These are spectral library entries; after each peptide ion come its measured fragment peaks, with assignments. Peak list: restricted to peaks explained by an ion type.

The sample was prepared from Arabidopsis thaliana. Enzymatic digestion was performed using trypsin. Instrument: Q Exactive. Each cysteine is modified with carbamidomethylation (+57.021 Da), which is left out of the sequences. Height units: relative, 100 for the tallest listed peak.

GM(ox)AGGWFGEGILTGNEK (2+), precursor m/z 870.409
• 447.221 / 23 (y4)
• 512.228 / 15 (b6-CH4SO)
• 531.238 / 7 (y5-NH3)
• 576.227 / 10 (b6)
• 661.356 / 35 (y6)
• 774.437 / 5 (y7)
• 831.463 / 39 (y8)
• 960.505 / 16 (y9)
• 1017.525 / 85 (y10)
• 1164.595 / 100 (y11)
• 1350.686 / 18 (y12)
• 1407.693 / 35 (y13)
• 1464.735 / 43 (y14)
• 1535.758 / 32 (y15)
Confidence in the match: near certain, 99%

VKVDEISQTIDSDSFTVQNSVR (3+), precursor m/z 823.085
• 475.265 / 15 (y4)
• 585.311 / 11 (y5-H2O)
• 603.324 / 48 (y5)
• 656.403 / 3 (a6)
• 666.383 / 3 (b6-H2O)
• 684.392 / 24 (b6)
• 702.392 / 51 (y6)
• 753.416 / 4 (b7-H2O)
• 771.429 / 6 (b7)
• 786.417 / 14 (y7-NH3)
• 803.439 / 100 (y7)
• 874.422 / 3 (b16-H2O(2+))
• 899.487 / 19 (b8)
• 950.510 / 46 (y8)
• 982.521 / 24 (b9-H2O)
• 1000.536 / 27 (b9)
• 1037.543 / 62 (y9)
• 1113.617 / 11 (b10)
• 1152.564 / 28 (y10)
• 1228.646 / 12 (b11)
• 1239.602 / 37 (y11)
• 1336.618 / 24 (y12-H2O)
• 1354.627 / 89 (y12)
Confidence in the match: near certain, 99%

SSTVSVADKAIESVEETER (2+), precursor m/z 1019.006
• 543.279 / 4 (b6-H2O)
• 738.865 / 3 (y13(2+))
• 788.404 / 3 (y14(2+))
• 831.921 / 10 (y15(2+))
• 849.399 / 13 (y7)
• 881.453 / 5 (y16(2+))
• 931.967 / 3 (y17(2+))
• 946.486 / 11 (b10)
• 978.442 / 29 (y8)
• 1010.000 / 17 (precursor-H2O(2+))
• 1059.572 / 5 (b11)
• 1091.524 / 31 (y9)
• 1162.563 / 44 (y10)
• 1290.664 / 36 (y11)
• 1405.688 / 50 (y12)
• 1476.720 / 100 (y13)
• 1575.785 / 25 (y14)
• 1662.824 / 62 (y15)
Confidence in the match: near certain, 99%